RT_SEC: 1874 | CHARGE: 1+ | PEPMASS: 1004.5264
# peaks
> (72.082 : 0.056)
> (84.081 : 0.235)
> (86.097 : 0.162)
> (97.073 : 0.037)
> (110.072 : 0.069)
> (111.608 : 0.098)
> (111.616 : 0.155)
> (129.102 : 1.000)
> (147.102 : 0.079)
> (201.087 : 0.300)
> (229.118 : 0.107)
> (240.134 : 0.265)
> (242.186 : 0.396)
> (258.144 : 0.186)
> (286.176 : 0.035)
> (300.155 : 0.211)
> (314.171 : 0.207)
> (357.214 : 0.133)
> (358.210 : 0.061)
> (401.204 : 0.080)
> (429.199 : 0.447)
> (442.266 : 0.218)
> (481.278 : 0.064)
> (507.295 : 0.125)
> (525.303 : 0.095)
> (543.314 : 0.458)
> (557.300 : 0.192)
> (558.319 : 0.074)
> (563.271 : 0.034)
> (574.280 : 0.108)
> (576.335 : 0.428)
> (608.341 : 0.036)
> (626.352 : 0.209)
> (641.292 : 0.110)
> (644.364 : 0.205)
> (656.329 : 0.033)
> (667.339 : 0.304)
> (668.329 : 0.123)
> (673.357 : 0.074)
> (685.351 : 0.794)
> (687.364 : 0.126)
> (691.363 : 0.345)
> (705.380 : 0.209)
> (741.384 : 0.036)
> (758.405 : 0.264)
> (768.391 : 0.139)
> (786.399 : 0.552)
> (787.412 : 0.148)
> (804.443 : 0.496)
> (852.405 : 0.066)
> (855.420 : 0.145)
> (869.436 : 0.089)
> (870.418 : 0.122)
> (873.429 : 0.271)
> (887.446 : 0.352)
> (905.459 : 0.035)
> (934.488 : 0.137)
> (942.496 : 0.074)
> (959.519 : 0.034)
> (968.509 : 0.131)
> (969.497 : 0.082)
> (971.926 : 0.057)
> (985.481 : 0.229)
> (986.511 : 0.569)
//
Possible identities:
  AEVEKQTSL, very strong, 99%
Error: +0.5 ppm
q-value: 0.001
Observed mass: 1003.519 Da
Marked peaks: 576.34 y_5, 705.38 y_6, 804.44 y_7, 201.09 b_2, 300.16 b_3, 429.20 b_4, 557.30 b_5, 685.35 b_6, 786.40 b_7, 873.43 b_8, 558.32 y_5-18, 687.36 y_6-18, 787.41 y_7-17, 667.34 b_6-18, 668.33 b_6-17, 768.39 b_7-18, 855.42 b_8-18, 401.20 a_4, 758.41 a_7, 986.51 p-18, 229.12 internal EV, 240.13 internal EK-18, 258.14 internal EK, 357.21 internal VEK, 358.21 internal KQT, 72.08 immonium V, 84.08 immonium K-17, 86.10 immonium L/I

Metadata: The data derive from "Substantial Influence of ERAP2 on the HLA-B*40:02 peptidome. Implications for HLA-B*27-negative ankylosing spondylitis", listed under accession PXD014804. The analysed material came from Homo sapiens. Recorded for this sample: strain: HMy2.C1R transfected with HLA-B*40:02; material: B lymphoblastoid cells; extract: HLA class I-bound peptides (W6/32 immunoaffinity, acid elution). Sample preparation did not include digestion with a protease. Mass spectrometer Q Exactive, fragmentation HCD.